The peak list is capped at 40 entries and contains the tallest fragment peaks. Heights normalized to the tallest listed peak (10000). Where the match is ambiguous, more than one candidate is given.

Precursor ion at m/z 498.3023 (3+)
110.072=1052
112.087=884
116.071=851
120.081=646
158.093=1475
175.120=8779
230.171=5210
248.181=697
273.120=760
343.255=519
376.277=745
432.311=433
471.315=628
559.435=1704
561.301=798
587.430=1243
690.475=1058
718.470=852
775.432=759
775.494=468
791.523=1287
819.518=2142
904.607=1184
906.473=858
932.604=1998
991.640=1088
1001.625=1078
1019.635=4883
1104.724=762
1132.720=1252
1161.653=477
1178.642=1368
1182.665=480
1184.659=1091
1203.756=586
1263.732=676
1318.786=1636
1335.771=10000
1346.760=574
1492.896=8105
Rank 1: [TMT6plex]-K[TMT6plex]MTLSLADR
Posterior probability: 0.99
Molecular formula: C59[13C]8H119N15[15N]2O18S
Explained intensity: 71%
Bonds covered: 8 of 8
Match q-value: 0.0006
Source protein: RNA polymerase-associated protein LEO1 (LEO1, Q8WVC0)
Residues: 503-511
Species: Homo sapiens
Precursor neutral mass: 1491.885 Da
Peaks accounted for:
110.072=1052 <unassigned>
112.087=884 <immonium R-NH3>
116.071=851 <unassigned>
120.081=646 <unassigned>
158.093=1475 <y1-NH3>
175.120=8779 <y1>
230.171=5210 <whole tag>
248.181=697 <unassigned>
273.120=760 <y2-NH3>
343.255=519 <unassigned>
376.277=745 <unassigned>
432.311=433 <unassigned>
471.315=628 <unassigned>
559.435=1704 <a1>
561.301=798 <y5>
587.430=1243 <b1>
690.475=1058 <a2>
718.470=852 <b2>
775.432=759 <y7>
775.494=468 <unassigned>
791.523=1287 <a3>
819.518=2142 <b3>
904.607=1184 <a4>
906.473=858 <y8>
932.604=1998 <b4>
991.640=1088 <a5>
1001.625=1078 <b5-H2O>
1019.635=4883 <b5>
1104.724=762 <a6>
1132.720=1252 <b6>
1161.653=477 <unassigned>
1178.642=1368 <unassigned>
1182.665=480 <unassigned>
1184.659=1091 <unassigned>
1203.756=586 <b7>
1263.732=676 <unassigned>
1318.786=1636 <b8>
1335.771=10000 <unassigned>
1346.760=574 <unassigned>
1492.896=8105 <parent>

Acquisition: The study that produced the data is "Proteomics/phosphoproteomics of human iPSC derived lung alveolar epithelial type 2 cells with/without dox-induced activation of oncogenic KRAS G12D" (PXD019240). The sample material stems from Homo sapiens. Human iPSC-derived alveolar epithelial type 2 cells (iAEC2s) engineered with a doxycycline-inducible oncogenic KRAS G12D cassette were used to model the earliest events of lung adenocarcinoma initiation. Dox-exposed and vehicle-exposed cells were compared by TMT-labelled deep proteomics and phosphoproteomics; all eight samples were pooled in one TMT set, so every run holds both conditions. Sample details: strain: iPSC line with NKX2-1 GFP and SFTPC tdTomato reporters; material: iPSC-derived alveolar epithelial type 2 cells; genotype: doxycycline-inducible KRAS G12D in AAVS1; extract: whole proteome; tmt mix: doxycycline vs vehicle. The protease used was trypsin. Acquisition instrument: Q Exactive HF-X. These are deconvoluted peaks, so an ion of higher charge, the precursor included, can appear at its 1+ m/z.